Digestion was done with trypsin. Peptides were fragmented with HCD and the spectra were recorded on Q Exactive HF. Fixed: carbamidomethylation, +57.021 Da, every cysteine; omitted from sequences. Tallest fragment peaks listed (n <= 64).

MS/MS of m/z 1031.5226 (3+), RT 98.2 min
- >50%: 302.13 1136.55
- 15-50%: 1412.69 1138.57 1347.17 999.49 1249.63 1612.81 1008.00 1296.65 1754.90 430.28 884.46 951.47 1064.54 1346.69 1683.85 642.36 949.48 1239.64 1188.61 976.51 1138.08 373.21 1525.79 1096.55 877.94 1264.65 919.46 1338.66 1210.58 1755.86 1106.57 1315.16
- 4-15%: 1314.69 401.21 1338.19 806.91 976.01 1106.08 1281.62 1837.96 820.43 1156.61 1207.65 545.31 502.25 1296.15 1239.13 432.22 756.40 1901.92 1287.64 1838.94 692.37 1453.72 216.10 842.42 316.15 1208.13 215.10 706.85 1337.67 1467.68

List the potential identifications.
SVDVTNTTFLLM(ox)AASIYLHDQNPDAALR
Assignment confidence: secure

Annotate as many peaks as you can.
215.10 -> int. VD | 216.10 -> int. TN | 302.13 -> b3 | 316.15 -> int. DVT | 373.21 -> a4 | 401.21 -> b4 | 430.28 -> y4 | 502.25 -> b5 | 545.31 -> y5 | 642.36 -> y6 | 706.85 -> y12²⁺ | 756.40 -> y7 | 806.91 -> y14²⁺ | 842.42 -> y15²⁺ | 877.94 -> y16²⁺ | 884.46 -> y8 | 919.46 -> y17-CH4SO²⁺ | 951.47 -> y17²⁺ | 999.49 -> y9 | 1008.00 -> y18²⁺ | 1064.54 -> y19²⁺ | 1096.55 -> b20-NH3²⁺ | 1106.08 -> y20-CH4SO²⁺ | 1136.55 -> y10 | 1138.08 -> y20²⁺ | 1156.61 -> y21-CH4SO²⁺ | 1188.61 -> y21²⁺ | 1239.13 -> y22²⁺ | 1239.64 -> y22²⁺ 13C | 1249.63 -> y11 | 1287.64 -> y23-NH3²⁺ | 1296.15 -> y23²⁺ | 1296.65 -> y23²⁺ 13C | 1337.67 -> y24-H2O²⁺ | 1338.66 -> b12 | 1412.69 -> y12 | 1453.72 -> y26²⁺ | 1525.79 -> y13 | 1612.81 -> y14 | 1683.85 -> y15 | 1754.90 -> y16 | 1901.92 -> y17

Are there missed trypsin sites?
Zero.

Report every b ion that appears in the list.
b3, b4, b5 and b12.